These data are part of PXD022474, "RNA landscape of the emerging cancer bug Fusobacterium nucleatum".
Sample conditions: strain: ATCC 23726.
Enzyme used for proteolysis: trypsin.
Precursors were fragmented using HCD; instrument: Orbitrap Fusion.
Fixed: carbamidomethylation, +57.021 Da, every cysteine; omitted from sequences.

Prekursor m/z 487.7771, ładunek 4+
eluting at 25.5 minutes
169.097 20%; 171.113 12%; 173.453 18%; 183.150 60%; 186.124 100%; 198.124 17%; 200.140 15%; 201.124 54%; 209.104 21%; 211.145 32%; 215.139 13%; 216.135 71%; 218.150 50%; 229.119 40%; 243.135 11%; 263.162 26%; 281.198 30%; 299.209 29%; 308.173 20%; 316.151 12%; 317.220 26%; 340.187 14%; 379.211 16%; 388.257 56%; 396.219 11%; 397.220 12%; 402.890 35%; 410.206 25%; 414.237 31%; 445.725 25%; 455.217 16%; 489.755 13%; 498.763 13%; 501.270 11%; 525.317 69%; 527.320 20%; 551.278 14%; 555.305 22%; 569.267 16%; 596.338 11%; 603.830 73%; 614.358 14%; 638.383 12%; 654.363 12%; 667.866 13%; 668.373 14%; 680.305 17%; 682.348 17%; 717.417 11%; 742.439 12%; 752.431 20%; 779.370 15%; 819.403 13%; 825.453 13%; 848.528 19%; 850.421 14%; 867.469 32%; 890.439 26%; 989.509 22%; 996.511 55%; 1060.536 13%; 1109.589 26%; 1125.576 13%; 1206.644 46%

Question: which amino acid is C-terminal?
K, that is, lysine.

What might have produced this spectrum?
GKIDLSKPLEDNIHAVAK
ID confidence: 99%
Next best: -

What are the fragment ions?
218.150 → y2
317.220 → y3
388.257 → y4
525.317 → y5
263.162 → y5^2
752.431 → y7
867.469 → y8
996.511 → y9
498.763 → y9^2
1109.589 → y10
555.305 → y10^2
1206.644 → y11
603.830 → y11^2
402.890 → y11^3
667.866 → y12^2
825.453 → y15^2
186.124 → b2
299.209 → b3
414.237 → b4
527.320 → b5
614.358 → b6
742.439 → b7
200.140 → y2-18
201.124 → y2-17
489.755 → y9-18^2
169.097 → b2-17
281.198 → b3-18
396.219 → b4-18
596.338 → b6-18
171.113 → int(AV)
183.150 → int(PL-28)
198.124 → int(SK-18)
209.104 → int(HA)
211.145 → int(PL)
215.139 → int(LE-28)
216.135 → int(SK)
229.119 → int(ID)
243.135 → int(LE)
308.173 → int(HAV)
316.151 → int(DLS)
340.187 → int(PLE)
379.211 → int(HAVA)
455.217 → int(PLED)
668.373 → y12^2 13C

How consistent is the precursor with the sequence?
Using the theoretical m/z of 487.7770, one obtains an error of +0.2 ppm.

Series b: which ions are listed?
b2, b3, b4, b5, b6 and b7.